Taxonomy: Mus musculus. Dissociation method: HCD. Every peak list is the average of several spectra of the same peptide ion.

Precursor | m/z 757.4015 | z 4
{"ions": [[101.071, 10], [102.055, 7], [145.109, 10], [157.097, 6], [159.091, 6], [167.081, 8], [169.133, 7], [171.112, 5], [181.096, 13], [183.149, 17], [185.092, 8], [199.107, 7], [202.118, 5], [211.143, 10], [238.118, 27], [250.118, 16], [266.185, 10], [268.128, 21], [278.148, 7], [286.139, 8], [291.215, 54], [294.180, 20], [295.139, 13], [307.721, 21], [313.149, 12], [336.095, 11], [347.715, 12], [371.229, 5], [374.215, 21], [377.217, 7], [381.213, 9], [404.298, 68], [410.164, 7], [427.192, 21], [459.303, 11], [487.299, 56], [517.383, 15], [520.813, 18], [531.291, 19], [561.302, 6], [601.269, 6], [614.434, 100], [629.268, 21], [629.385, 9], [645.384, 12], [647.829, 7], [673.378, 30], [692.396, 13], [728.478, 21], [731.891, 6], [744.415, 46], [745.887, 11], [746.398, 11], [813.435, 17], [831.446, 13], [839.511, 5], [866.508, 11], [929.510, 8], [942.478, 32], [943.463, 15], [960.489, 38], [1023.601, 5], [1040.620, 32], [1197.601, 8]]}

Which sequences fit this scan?
[+144.1021]-TQLWASEPGT[+79.9663]PPVPTSLPSQNPILK[+144.1021]
Est. probability: 98%

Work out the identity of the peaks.
- 101.071: imm(Q)
- 102.055: imm(E)
- 145.109: intact tag
- 157.097: int PS-CO
- 159.091: imm(W)
- 167.081: int PS-H2O
- 171.112: int PT-CO
- 181.096: int PT-H2O
- 183.149: int LP-CO
- 185.092: int PS
- 199.107: int PT
- 211.143: int LP
- 268.128: int PTS-H2O
- 286.139: int PTS
- 291.215: y1+
- 294.180: int PPV
- 295.139: int PSQ-H2O
- 307.721: y4++
- 313.149: int PSQ
- 336.095: int PGT[+79.9663]
- 374.215: b2+
- 404.298: y2+
- 427.192: int PSQN
- 459.303: a3+
- 487.299: b3+
- 517.383: y3+
- 520.813: y8++
- 614.434: y4+
- 629.268: int PGT[+79.9663]PPV
- 645.384: a4+
- 673.378: b4+
- 728.478: y5+
- 744.415: b5+
- 813.435: b6-H2O+
- 831.446: b6+
- 839.511: y6-NH3+
- 866.508: y15++
- 942.478: b7-H2O+
- 943.463: b7-NH3+
- 960.489: b7+
- 1023.601: y8-NH3+
- 1040.620: y8+
- 1197.601: b10-H3PO4+

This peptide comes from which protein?
Serrate RNA effector molecule homolog (Srrt, Q99MR6), residues 534 to 558.